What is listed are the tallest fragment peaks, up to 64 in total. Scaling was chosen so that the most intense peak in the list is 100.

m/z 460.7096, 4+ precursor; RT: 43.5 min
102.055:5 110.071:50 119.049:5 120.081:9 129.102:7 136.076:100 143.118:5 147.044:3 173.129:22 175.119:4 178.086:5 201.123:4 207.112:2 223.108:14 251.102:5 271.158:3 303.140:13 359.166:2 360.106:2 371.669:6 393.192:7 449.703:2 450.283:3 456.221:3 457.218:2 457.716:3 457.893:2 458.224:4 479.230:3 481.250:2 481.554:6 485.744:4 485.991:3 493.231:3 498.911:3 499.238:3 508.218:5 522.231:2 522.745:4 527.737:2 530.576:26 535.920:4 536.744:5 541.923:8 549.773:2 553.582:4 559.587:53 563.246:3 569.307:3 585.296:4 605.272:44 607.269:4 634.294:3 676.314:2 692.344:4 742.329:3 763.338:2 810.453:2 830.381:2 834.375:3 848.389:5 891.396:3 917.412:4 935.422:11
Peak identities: y1 175.12, y3 393.19, y4 508.22, y5 605.27, y5^2 303.14, y6 742.33, y6^2 371.67, y8^2 457.72, y9^2 522.23, y13^3 481.55, y14^3 530.58, y15^3 559.59, b2 251.10, a2 223.11, immonium E 102.06, immonium H 110.07, immonium F 120.08, immonium Y 136.08
Peptide: YSFGRADEATHPDSMR (near certain, 99%)
Molecular formula: C77H114N24O27S
Theoretical neutral mass: 1838.8006 Da
Mass error: +4.7 ppm
Precursor neutral mass: 1838.809 Da

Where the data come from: Recorded for this sample: material: tempeh; extract: SDS lysate, S-Trap tryptic peptides. Protease for the digest: trypsin. Mass spectrometer: Orbitrap Exploris 480. Fragmentation method: HCD.